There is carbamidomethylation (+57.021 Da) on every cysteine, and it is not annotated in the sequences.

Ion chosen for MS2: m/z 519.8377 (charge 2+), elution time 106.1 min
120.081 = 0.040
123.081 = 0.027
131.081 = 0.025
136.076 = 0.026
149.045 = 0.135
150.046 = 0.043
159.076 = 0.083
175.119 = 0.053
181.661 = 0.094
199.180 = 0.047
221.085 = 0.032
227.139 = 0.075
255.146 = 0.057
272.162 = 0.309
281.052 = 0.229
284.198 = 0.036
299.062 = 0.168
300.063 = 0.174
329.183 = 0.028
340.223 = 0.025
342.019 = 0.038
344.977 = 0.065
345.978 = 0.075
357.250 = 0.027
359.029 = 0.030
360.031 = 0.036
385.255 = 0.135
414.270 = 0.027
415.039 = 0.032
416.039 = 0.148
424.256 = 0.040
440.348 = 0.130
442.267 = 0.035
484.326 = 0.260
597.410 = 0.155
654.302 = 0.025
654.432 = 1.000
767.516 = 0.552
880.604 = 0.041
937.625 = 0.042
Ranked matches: {"TGLLGLVLPR": "99%"}
Mass error: +1.1 ppm
Intensity explained: 62%
Source protein: Possible acyl-CoA dehydrogenase FadE16 (fadE16, O53926)
Residues: 38-47
Protein's organism: Mycobacterium tuberculosis
Neutral mass: 1037.661 Da
Labelled peaks: a2 = 131.08, b2 = 159.08, y1 = 175.12, y2-NH3 = 255.15, b3 = 272.16, internal GLL = 284.20, y3 = 385.26, a5 = 414.27, b5-H2O = 424.26, b5 = 442.27, y4 = 484.33, y5 = 597.41, y6 = 654.43, b8 = 767.52, y8 = 880.60, y9 = 937.63

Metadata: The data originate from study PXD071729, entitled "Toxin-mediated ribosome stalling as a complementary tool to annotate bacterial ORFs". Sample origin: Mycobacterium tuberculosis H37Rv. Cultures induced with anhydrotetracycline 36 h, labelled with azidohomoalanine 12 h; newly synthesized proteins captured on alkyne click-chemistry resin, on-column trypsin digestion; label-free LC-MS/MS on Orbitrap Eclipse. Proteolysis was carried out with trypsin. The instrument in this experiment was Orbitrap Eclipse.